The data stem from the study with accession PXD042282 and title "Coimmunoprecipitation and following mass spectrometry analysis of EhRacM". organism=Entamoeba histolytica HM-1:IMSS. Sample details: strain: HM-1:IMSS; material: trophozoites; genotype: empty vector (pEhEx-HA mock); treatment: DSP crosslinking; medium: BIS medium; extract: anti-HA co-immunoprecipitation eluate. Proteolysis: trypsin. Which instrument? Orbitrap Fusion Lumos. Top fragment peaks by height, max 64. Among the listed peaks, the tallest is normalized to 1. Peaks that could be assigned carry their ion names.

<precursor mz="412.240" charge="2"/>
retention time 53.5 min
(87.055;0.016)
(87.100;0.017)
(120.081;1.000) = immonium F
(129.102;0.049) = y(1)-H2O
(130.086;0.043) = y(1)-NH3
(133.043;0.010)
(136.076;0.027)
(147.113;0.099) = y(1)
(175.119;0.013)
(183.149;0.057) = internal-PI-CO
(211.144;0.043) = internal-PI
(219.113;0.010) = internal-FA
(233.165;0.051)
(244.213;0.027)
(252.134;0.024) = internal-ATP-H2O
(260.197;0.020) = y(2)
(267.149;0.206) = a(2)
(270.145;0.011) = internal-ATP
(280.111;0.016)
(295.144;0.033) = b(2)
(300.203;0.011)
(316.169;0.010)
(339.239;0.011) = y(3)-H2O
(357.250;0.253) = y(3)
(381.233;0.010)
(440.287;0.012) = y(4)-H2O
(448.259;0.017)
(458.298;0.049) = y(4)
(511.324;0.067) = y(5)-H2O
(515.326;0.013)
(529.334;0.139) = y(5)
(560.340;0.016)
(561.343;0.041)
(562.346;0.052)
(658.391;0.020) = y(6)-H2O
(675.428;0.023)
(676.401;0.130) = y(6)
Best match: FFATPIK (0.99)
Monoisotopic mass: 822.4640 Da
Bonds covered: 6 of 6
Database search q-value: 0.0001
Protein match: D-3-phosphoglycerate dehydrogenase, putative (EHI_060860, A0A8U0WPL1)
Location: 257-263
Residues the ladder does not order: none